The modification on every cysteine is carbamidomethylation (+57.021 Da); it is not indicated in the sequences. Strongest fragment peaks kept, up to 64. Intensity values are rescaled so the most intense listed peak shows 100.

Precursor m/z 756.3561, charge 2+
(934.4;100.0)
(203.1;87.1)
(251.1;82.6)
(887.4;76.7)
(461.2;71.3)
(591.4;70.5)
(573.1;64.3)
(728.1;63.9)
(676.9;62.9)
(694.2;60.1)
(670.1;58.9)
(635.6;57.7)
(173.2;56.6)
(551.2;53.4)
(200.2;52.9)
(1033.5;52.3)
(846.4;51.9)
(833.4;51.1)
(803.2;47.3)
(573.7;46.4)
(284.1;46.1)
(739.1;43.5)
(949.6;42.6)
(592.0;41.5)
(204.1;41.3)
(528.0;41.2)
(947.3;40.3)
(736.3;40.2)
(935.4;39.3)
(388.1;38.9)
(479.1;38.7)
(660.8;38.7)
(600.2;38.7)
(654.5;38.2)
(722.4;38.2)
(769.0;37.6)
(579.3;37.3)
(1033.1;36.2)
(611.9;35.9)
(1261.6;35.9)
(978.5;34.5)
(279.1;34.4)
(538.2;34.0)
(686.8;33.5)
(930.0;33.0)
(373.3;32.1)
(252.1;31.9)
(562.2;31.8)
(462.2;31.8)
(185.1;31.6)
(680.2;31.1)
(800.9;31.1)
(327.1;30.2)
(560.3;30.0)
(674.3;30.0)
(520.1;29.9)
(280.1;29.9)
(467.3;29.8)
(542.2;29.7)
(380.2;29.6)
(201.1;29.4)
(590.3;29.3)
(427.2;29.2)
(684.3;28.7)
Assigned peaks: {"y4": 461.2, "y5": 590.3, "y7": 833.4, "y8": 934.4, "y9": 1033.5, "b2": 279.1, "b3": 380.2, "b4": 479.1, "b5-H2O": 560.3, "a2": 251.1, "y8 iso1": 935.4}
Proposed peptide: FMTVVTNEEEANK
P(correct): 98%
Close rivals: none
Modified residues: none
Elemental formula: C64H102N16O24S
Precursor mass error: +0.2 ppm
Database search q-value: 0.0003
Stretches of unproven order: F1-M2, N7-E8, E10-K13

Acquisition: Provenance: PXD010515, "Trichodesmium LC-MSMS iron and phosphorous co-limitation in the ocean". The sample originates from Trichodesmium erythraeum IMS101. Sample details: strain: IMS101. Peptides were generated by digestion with trypsin. Measured on Orbitrap Fusion. Fragment masses are of low resolution, good to about 0.5 m/z.